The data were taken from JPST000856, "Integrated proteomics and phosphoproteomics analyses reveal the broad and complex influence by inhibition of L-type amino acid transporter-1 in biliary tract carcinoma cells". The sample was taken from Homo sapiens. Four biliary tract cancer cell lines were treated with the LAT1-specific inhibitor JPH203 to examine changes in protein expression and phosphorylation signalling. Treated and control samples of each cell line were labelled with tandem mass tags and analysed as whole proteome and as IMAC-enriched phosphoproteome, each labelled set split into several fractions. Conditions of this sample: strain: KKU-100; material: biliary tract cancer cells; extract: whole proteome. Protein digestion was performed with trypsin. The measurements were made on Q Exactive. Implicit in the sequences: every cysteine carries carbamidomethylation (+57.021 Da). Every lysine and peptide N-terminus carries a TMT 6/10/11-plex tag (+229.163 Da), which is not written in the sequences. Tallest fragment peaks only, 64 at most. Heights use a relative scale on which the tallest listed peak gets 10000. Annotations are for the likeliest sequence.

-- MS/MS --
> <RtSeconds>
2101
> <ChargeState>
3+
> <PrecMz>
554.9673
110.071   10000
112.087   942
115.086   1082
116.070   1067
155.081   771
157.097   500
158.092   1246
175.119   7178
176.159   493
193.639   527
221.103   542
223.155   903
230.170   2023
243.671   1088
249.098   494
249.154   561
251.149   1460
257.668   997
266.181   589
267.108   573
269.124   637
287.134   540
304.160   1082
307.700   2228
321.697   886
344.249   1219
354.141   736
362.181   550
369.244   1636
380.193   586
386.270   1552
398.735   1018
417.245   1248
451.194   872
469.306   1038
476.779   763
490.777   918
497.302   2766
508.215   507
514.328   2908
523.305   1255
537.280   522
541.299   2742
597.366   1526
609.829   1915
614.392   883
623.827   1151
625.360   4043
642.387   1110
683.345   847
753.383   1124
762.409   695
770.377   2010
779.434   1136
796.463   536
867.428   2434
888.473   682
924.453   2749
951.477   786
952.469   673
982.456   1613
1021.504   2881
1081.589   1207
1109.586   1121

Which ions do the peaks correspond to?
ion	m/z
y1 +R	175.119
y2 +E	304.160
y3 +I	417.245
y5 +EH	683.345
y6 +S	770.377
y7 +P	867.428
y8 +G	924.453
y9 +P	1021.504
b1 +R	386.270
b1^2	193.639
b2 +Q	514.328
b2^2	257.668
b3 +Q	642.387
b3^2	321.697
b5 +PG	796.463
b5^2	398.735
b7^2 +PS	490.777
b8 +E	1109.586
b9^2 +H	623.827
y1-NH3	158.092
y2-NH3	287.134
y4-NH3	537.280
b2-NH3	497.302
b2-NH3^2	249.154
b3-NH3	625.360
b5-NH3	779.434
a3	614.392
a8	1081.589
int PG	155.081
int HI-CO	223.155
int EH-H2O	249.098
int HI	251.149
int EH	267.108
int SEH	354.141
int EHI-H2O	362.181
int EHI	380.193
int PSEH	451.194
imm. H	110.071
imm. R-NH3	112.087
tag ion	230.170

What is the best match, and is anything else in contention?
RQQPGPSEHIER - 99%